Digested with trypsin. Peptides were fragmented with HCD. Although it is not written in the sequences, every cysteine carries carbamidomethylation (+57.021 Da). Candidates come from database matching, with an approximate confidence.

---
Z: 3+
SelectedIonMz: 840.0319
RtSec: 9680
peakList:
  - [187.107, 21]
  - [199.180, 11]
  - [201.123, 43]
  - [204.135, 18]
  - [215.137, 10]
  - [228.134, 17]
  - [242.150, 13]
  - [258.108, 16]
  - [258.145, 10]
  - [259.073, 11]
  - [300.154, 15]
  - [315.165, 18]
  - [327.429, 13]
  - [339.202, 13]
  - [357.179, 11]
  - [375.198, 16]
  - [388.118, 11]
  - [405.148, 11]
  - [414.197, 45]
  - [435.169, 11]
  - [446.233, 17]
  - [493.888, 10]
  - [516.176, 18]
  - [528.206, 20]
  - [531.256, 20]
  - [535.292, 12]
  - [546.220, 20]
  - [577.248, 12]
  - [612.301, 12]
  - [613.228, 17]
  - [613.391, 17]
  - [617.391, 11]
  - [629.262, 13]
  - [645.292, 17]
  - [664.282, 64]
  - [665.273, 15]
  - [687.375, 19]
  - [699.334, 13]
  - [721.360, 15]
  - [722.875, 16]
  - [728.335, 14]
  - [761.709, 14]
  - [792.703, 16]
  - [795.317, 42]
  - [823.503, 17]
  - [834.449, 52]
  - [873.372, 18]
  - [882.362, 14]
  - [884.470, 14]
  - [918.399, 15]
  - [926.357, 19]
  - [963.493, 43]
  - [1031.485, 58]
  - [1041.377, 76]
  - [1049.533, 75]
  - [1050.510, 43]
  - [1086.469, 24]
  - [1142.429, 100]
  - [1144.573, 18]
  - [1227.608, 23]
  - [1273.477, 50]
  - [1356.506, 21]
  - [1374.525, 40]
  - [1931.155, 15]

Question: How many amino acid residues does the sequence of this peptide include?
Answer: Its length is 23 residues.

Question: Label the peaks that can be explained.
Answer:
ion	m/z
b2	187.107
y2	204.135
int DAL	300.154
y3-H2O	315.165
y5	577.248
y6	664.282
y7	795.317
b9	918.399
y8	926.357
b10	1031.485
y9	1041.377
y10	1142.429
b11	1144.573
b12-H2O	1227.608
y11	1273.477
y12-H2O	1356.506
y12	1374.525

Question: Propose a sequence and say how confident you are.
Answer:
* VSSDALDTELLTMTDMMSEDEGK	99%

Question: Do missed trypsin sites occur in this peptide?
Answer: Missed sites: 0.

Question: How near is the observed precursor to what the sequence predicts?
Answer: Against the calculated m/z of 840.0342, the error is -2.8 ppm.